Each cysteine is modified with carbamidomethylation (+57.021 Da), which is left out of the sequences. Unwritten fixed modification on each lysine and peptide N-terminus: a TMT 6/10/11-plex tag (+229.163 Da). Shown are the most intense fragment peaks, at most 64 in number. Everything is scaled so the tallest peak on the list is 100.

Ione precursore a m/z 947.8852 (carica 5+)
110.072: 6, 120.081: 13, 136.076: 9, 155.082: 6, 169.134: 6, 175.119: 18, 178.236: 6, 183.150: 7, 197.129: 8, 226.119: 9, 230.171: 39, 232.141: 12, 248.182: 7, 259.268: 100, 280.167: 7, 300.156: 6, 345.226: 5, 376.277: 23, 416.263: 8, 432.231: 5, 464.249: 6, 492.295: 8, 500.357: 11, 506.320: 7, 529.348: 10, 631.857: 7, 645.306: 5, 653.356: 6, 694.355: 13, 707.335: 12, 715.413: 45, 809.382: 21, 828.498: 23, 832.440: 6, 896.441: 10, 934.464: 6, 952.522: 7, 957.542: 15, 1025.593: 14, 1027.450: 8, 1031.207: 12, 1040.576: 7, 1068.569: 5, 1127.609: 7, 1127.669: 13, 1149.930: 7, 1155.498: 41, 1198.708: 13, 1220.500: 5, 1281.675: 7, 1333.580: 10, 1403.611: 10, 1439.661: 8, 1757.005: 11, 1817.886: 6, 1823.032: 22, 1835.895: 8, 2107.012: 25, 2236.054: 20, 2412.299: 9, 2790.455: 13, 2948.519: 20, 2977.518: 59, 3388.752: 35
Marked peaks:
* 136.076 = imm(Y)
* 175.119 = y1
* 230.171 = intact tag
* 232.141 = y2
* 300.156 = GEI internal
* 345.226 = y3
* 416.263 = y4
* 529.348 = y5
* 715.413 = y7
* 828.498 = y8
* 957.542 = y9
* 1040.576 = y10-CH4SO
* 1068.569 = b25^3
* 1127.609 = y11-CH4SO
* 1155.498 = b8
* 1439.661 = b10
* 1817.886 = b14-H2O
* 1835.895 = b14
* 2107.012 = b17
* 2236.054 = b18
* 2977.518 = b23
ID: SNQGTCYN(deam)QRPIVSVGDEVVKGEILADGPSM(ox)ELGELALGR at M+1 (confidence 90%)
Mods: deamidation on N8 and oxidation on M31
Elemental formula: C196[13C]8H335N53[15N]2O69S2
Calculated monoisotopic mass: 4733.4046 Da
Share of listed intensity explained: 41%
Bond coverage: 15 of 39
Protein's organism: Bacillus subtilis
Residues the ladder does not order: S1-N8, Q9-R10, P11-S14, V15-D17, V19-E23, A26-M31, G34-E35

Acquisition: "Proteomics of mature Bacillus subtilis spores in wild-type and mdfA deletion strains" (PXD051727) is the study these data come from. The sample was sourced from Bacillus subtilis PY79. Recorded for this sample: strain: PY79; material: mature spores; extract: high pH reversed-phase peptide fraction; fraction: 3. Digestion was done with trypsin. Instrument used: Orbitrap Fusion.